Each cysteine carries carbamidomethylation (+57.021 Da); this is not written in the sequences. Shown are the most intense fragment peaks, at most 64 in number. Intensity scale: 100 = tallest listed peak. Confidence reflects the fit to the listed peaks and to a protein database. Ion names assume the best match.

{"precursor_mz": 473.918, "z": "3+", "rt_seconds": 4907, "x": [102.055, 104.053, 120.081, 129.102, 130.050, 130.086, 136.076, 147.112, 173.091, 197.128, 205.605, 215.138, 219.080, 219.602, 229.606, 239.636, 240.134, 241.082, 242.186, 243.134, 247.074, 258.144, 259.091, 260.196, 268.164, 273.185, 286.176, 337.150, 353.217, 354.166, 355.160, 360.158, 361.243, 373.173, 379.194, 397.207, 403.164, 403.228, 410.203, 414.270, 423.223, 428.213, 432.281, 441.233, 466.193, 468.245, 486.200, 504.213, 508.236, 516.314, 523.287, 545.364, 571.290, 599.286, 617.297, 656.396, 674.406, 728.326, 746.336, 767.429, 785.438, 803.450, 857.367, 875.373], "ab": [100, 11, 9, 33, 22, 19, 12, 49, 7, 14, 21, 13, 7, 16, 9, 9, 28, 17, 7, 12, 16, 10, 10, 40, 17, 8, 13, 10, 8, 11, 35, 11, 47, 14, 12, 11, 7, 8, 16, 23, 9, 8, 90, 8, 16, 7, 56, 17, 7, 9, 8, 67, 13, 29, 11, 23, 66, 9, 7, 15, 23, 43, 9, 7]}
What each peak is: 147.11 (y1), 260.20 (y2), 361.24 (y3), 432.28 (y4), 545.36 (y5), 273.19 (y5^2+), 674.41 (y6), 803.45 (y7), 258.14 (b2), 373.17 (b3), 504.21 (b4), 617.30 (b5), 746.34 (b6), 875.37 (b7), 129.10 (y1-H2O), 130.09 (y1-NH3), 242.19 (y2-H2O), 414.27 (y4-H2O), 656.40 (y6-H2O), 785.44 (y7-H2O), 240.13 (b2-H2O), 355.16 (b3-H2O), 486.20 (b4-H2O), 599.29 (b5-H2O), 728.33 (b6-H2O), 857.37 (b7-H2O), 102.06 (a1), 468.25 (prec-NH3^3+), 173.09 (internal-AT), 197.13 (internal-TL-H2O), 215.14 (internal-TL), 219.08 (internal-DM-CO), 241.08 (internal-EE-H2O), 243.13 (internal-LE), 247.07 (internal-DM), 259.09 (internal-EE), 268.16 (internal-LAT-H2O), 286.18 (internal-LAT), 360.16 (internal-DML), 104.05 (imm. M)
Candidate sequences:
#1 EKDMLEELATLK | firm
Calculated monoisotopic mass: 1418.7327 Da | Share of listed intensity explained: 79% | Cleavages seen: 10 of 11 | From protein: Kinesin-like calmodulin-binding protein (AXG93_4225s1170, A0A176WSK4) | Position in protein: 816-827 | Order taken from the database: E1-K2

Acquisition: Sample origin: Marchantia polymorpha. The sample: run type: fraction series; material: thallus with rhizoids; pooled conditions: Tak-1, Tak-2, Mpfer-1, Mpmri-1; extract: strong cation exchange fractionation; fraction: SCX fraction 8. Protein digestion was performed with trypsin. Measured on Q Exactive Plus (HCD).